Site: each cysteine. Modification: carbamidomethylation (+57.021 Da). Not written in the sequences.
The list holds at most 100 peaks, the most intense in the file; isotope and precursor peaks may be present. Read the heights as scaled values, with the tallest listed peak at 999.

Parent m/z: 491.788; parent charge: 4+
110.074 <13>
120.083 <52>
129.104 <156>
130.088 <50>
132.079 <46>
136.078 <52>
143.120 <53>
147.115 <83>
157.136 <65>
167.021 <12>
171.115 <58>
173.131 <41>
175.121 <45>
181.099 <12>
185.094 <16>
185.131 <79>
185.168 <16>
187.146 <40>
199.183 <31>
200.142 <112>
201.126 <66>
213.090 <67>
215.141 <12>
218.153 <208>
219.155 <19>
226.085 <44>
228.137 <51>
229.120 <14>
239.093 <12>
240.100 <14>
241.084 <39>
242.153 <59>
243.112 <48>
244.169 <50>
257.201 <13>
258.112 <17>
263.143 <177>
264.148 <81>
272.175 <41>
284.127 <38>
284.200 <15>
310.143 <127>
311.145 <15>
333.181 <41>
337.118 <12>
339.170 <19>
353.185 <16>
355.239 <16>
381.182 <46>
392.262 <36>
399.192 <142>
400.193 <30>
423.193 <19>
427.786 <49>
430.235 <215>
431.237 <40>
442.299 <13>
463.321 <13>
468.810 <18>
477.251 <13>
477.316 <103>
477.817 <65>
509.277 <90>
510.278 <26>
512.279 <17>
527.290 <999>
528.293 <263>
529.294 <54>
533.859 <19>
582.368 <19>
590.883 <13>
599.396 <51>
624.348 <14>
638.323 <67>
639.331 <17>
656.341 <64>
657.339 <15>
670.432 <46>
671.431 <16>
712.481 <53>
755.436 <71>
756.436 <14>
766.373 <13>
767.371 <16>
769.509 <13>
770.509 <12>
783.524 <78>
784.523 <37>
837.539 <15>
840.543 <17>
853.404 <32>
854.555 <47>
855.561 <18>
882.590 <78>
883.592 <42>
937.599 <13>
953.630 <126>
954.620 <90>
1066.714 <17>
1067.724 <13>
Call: KKTLQLAVAINQEPPDAK
Confidence: firm, 99%
Next best: none
PTMs: none
Theoretical neutral mass: 1963.1102 Da
Matched intensity: 72%
Cleavages seen: 14 of 17
Protein's organism: Homo sapiens
Neutral mass: 1963.123 Da
Order not shown by the fragments: T3-Q5
Assignments: 527.290 -> y5 | 528.293 -> y5 13C | 430.235 -> y4 | 218.153 -> y2 | 129.104 -> b2 2+ | 310.143 -> int(PPD) | 953.630 -> b9 | 200.142 -> y2-H2O | 477.316 -> b9 2+ | 509.277 -> y5-H2O | 147.115 -> y1 | 185.131 -> int(LA) | 783.524 -> b7 | 882.590 -> b8 | 213.090 -> int(PD) | 638.323 -> y6-H2O | 201.126 -> y2-NH3 | 477.817 -> b9 2+ 13C | 157.136 -> int(LA-CO) | 656.341 -> y6 | 242.153 -> int(LQ) | 171.115 -> b3-NH3 2+ | 529.294 -> y5 13C2 | 712.481 -> b6 | 599.396 -> b5 | 228.137 -> int(IN) | 130.088 -> y1-NH3 | 243.112 -> int(NQ) | 381.182 -> int(PPDA) | 883.592 -> b8 13C | 333.181 -> y3 | 187.146 -> int(TL-CO) | 431.237 -> y4 13C | 284.127 -> int(PDA) | 784.523 -> b7 13C | 392.262 -> b7 2+ | 510.278 -> y5-H2O 13C | 219.155 -> y2 13C | 582.368 -> b5-NH3 | 533.859 -> b10 2+ | 1066.714 -> b10 | 639.331 -> y6-H2O 13C | 258.112 -> int(QE) | 185.094 -> int(PD-CO) | 767.371 -> y7-NH3 | 355.239 -> int(LQL) | 657.339 -> y6 13C | 284.200 -> int(LAV) | 311.145 -> int(PPD) 13C | 240.100 -> int(QE-H2O) | 257.201 -> b2 | 590.883 -> b11 2+ | 1067.724 -> b10 13C | 215.141 -> int(TL)

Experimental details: The specimen is from Homo sapiens. The sample was digested using trypsin. Frag. method: HCD.